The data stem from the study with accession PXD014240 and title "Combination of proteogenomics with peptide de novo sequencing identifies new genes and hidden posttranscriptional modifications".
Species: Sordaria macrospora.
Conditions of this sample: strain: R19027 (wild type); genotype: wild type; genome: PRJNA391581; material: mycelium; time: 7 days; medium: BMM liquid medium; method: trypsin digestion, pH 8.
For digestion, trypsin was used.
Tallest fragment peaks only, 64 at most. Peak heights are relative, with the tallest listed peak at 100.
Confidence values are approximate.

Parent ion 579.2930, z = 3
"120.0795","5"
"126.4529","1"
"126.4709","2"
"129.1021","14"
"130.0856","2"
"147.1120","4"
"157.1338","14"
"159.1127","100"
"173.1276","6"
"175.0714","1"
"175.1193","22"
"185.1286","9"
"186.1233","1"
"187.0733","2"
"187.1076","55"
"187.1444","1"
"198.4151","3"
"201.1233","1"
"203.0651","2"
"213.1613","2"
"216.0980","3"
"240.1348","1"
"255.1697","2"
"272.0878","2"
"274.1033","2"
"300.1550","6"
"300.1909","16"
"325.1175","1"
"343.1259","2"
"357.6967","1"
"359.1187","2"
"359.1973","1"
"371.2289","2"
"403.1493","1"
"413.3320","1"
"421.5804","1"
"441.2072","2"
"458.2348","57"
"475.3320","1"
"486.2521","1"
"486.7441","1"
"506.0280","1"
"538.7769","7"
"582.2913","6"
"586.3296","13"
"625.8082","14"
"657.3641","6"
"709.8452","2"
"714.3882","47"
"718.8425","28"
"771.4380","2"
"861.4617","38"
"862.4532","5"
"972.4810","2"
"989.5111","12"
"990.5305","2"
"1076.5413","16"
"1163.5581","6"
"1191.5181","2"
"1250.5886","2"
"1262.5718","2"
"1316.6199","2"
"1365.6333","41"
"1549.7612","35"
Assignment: SVLADSSSQFGAKPADR (0.99)
Mods: none | Theoretical neutral mass: 1734.8537 Da | Precursor error: +2.0 ppm | Bonds covered: 13 of 16 | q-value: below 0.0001 | Precursor neutral mass: 1734.857 Da | Residues whose order the peaks leave open: S1-V2, P14-D16
Peak annotations: immonium F = 120.0795; int. LA-CO = 157.1338; a2 = 159.1127; int. SS = 175.0714; y1 = 175.1193; int. LA = 185.1286; b2 = 187.1076; int. DS = 203.0651; int. VL = 213.1613; int. SQ = 216.0980; int. ADS = 274.1033; int. LAD = 300.1550; b3 = 300.1909; y7(2+) = 357.6967; b4 = 371.2289; y4-NH3 = 441.2072; y4 = 458.2348; b5 = 486.2521; y9-NH3(2+) = 486.7441; y10(2+) = 538.7769; y11(2+) = 582.2913; y5 = 586.3296; y12(2+) = 625.8082; y6 = 657.3641; y14-H2O(2+) = 709.8452; y7 = 714.3882; y14(2+) = 718.8425; y8 = 861.4617; y9-NH3 = 972.4810; y9 = 989.5111; y10 = 1076.5413; y11 = 1163.5581; y12 = 1250.5886; y13 = 1365.6333; y15 = 1549.7612